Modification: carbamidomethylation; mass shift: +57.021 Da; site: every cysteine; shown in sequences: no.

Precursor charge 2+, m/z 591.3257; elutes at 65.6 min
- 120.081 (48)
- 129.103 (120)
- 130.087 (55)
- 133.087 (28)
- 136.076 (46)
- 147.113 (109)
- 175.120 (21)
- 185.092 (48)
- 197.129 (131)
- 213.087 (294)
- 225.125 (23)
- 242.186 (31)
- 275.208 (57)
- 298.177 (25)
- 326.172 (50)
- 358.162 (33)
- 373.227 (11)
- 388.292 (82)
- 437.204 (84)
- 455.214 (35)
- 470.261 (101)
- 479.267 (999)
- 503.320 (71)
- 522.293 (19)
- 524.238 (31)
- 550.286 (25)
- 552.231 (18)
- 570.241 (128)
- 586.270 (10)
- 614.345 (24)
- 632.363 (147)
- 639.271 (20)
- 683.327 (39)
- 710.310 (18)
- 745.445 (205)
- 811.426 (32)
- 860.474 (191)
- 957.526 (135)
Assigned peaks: 129.103 [y(1)-H2O], 130.087 [y(1)-NH3], 147.113 [y(1)], 185.092 [int. PD-CO], 197.129 [a(2)], 213.087 [int. PD], 225.125 [b(2)], 242.186 [int. LK], 275.208 [y(2)], 326.172 [int. LPD], 358.162 [int. DLE], 373.227 [y(6) 2+], 388.292 [y(3)], 437.204 [b(4)], 455.214 [int. PDLE], 470.261 [y(8)-H2O 2+], 479.267 [y(8) 2+], 503.320 [y(4)], 522.293 [a(5)], 550.286 [b(5)], 570.241 [int. PDLED], 632.363 [y(5)], 683.327 [int. PDLEDL], 745.445 [y(6)], 860.474 [y(7)], 957.526 [y(8)]
Best candidate: [Gln->pyro-Glu]-QLPDLEDLKK (99%)
PTMs: cyclisation to pyroglutamate on the N-terminus; Molecular formula: C53H88N12O18; Protein: Carbohydrate sulfotransferase 15 (CHST15, Q7LFX5); Location: 169-178; Taxon: Homo sapiens; Residues the ladder does not order: Q1-L2

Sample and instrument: This sample is of Homo sapiens origin. Cleavage enzyme: trypsin. Fragmentation method: HCD.